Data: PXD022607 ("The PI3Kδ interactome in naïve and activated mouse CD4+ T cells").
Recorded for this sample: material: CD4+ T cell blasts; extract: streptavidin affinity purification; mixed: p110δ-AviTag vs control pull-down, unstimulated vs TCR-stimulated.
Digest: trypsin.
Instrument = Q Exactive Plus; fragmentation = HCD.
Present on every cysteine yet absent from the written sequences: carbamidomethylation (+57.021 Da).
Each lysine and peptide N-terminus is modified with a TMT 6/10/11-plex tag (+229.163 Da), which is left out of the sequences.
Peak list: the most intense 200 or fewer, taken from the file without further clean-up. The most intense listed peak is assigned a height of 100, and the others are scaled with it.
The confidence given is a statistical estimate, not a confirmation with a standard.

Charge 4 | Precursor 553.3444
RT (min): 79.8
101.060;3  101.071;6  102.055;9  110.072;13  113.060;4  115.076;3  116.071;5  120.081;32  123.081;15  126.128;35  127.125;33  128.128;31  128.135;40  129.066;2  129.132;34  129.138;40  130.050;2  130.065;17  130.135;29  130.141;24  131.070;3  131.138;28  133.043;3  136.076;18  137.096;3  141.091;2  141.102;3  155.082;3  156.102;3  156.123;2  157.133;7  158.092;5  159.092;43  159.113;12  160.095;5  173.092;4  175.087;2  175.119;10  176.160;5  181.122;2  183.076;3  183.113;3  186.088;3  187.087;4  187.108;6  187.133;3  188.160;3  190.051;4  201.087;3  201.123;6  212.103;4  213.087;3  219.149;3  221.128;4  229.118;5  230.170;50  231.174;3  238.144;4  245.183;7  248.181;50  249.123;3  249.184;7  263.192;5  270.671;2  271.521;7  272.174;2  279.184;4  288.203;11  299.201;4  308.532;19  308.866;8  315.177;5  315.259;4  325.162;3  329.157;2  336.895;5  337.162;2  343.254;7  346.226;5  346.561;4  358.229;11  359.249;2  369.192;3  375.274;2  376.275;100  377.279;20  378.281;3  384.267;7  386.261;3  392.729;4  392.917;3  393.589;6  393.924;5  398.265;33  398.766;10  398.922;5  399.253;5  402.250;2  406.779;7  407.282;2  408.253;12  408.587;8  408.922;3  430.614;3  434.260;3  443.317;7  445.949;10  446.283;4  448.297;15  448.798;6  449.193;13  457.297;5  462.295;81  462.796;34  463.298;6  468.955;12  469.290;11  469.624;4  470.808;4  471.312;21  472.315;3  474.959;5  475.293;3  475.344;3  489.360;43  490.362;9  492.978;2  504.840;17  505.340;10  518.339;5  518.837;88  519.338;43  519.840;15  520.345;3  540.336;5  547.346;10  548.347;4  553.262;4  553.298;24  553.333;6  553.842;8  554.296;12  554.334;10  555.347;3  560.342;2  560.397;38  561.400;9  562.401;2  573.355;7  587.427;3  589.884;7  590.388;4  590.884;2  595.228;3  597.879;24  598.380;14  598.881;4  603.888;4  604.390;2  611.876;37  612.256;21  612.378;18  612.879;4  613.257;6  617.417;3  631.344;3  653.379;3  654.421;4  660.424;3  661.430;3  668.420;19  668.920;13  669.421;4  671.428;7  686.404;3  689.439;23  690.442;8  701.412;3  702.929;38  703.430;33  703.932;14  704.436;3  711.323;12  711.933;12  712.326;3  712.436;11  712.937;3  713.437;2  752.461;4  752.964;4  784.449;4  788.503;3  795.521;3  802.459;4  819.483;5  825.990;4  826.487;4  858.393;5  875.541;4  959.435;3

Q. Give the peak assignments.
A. 376.275: y1; 489.360: y2; 245.183: y2++; 560.397: y3; 689.439: y4; 788.503: y5; 875.541: y6; 587.427: b1; 795.521: b3; 398.265: b3++; 462.295: b4++; 308.532: b4+++; 518.837: b5++; 346.226: b5+++; 611.876: b6++; 408.253: b6+++; 668.420: b7++; 445.949: b7+++; 711.933: b8++; 474.959: b8+++; 825.990: b10++; 359.249: y1-NH3; 671.428: y4-H2O; 702.929: b8-H2O++; 752.461: b9-H2O++; 159.113: internal-SV-CO; 173.092: internal-EA-CO; 183.076: internal-EA-H2O; 183.113: internal-LS-H2O; 187.108: internal-SV; 201.087: internal-EA; 201.123: internal-LS; 229.118: internal-VE; 337.162: internal-AHQ; 101.071: imm. Q; 102.055: imm. E; 110.072: imm. H; 159.092: imm. W; 230.170: cleaved tag; 126.128: reporter; 127.125: reporter; 128.128: reporter; 128.135: reporter; 129.132: reporter; 129.138: reporter; 130.135: reporter; 130.141: reporter; 131.138: reporter; 160.095: imm. W isotope; 231.174: cleaved tag isotope; 308.866: b4+++ isotope; 346.561: b5+++ isotope; 377.279: y1 isotope; 378.281: y1 2nd isotope; 398.766: b3++ isotope; 408.587: b6+++ isotope; 408.922: b6+++ 2nd isotope; 446.283: b7+++ isotope; 462.796: b4++ isotope; 463.298: b4++ 2nd isotope; 475.293: b8+++ isotope; 490.362: y2 isotope; 519.338: b5++ isotope; 519.840: b5++ 2nd isotope; 520.345: b5++ 3rd isotope; 561.400: y3 isotope; 562.401: y3 2nd isotope; 612.378: b6++ isotope; 612.879: b6++ 2nd isotope; 668.920: b7++ isotope; 669.421: b7++ 2nd isotope; 690.442: y4 isotope; 703.430: b8-H2O++ isotope; 703.932: b8-H2O++ 2nd isotope; 704.436: b8-H2O++ 3rd isotope; 712.436: b8++ isotope; 712.937: b8++ 2nd isotope; 713.437: b8++ 3rd isotope; 752.964: b9-H2O++ isotope; 826.487: b10++ isotope

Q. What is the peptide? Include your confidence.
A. KAHQLWLSVEALK
Conf.: 0.99

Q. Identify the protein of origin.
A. MICOS complex subunit Mic60 (Immt, Q8CAQ8), residues 564 to 576.

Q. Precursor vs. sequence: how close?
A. Against the calculated m/z of 553.3462, the error is -3.2 ppm.